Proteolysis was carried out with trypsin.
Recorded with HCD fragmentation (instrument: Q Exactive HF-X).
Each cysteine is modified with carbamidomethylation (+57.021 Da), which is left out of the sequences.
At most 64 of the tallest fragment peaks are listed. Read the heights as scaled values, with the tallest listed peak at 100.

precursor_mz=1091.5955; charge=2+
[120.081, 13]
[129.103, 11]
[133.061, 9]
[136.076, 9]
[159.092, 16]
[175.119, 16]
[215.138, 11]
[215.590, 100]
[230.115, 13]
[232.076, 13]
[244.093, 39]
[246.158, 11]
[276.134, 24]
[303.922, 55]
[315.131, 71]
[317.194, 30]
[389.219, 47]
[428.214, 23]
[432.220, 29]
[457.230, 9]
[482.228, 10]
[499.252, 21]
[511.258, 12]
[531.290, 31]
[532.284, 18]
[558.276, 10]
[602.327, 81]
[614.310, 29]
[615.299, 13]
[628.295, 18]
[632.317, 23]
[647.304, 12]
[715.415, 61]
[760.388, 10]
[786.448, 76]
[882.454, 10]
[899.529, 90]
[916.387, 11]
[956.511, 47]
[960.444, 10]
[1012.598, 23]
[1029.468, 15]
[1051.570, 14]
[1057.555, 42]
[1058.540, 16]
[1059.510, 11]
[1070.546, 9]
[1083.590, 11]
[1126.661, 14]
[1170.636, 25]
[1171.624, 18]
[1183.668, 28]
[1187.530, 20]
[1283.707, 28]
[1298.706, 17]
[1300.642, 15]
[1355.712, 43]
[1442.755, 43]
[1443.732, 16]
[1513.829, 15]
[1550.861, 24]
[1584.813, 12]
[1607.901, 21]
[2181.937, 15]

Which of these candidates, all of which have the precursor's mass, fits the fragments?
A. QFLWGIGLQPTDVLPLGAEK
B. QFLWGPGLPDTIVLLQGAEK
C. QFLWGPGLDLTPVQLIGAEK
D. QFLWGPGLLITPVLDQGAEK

(D)
b and y ion matches: 5 for A, 6 for B, 6 for C and 11 for D.

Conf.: 99%
Fragment ions: 647.304 is y(6); 760.388 is y(7); 956.511 is y(9); 1057.555 is y(10); 1170.636 is y(11); 1283.707 is y(12); 1550.861 is y(15); 1607.901 is y(16); 276.134 is b(2); 389.219 is b(3); 632.317 is b(5); 129.103 is y(1)-H2O; 558.276 is b(4)-NH3; 614.310 is b(5)-H2O; 615.299 is b(5)-NH3; 882.454 is b(8)-NH3; 120.081 is imm F; 159.092 is imm W
Looks chimeric with: DQALAEQCLSALTQCAASGDGNILALAVDAAR (3+, m/z 1091.87): 175.119 is y(1); 244.093 is b(2); 246.158 is y(2); 315.131 is b(3); 317.194 is y(3); 428.214 is b(4); 432.220 is y(4); 499.252 is b(5); 531.290 is y(5); 602.327 is y(6); 628.295 is b(6); 715.415 is y(7); 786.448 is y(8); 899.529 is y(9); 916.387 is b(8); 1029.468 is b(9); 1126.661 is y(11); 1187.530 is b(11); 1298.706 is y(13); 1442.755 is y(15)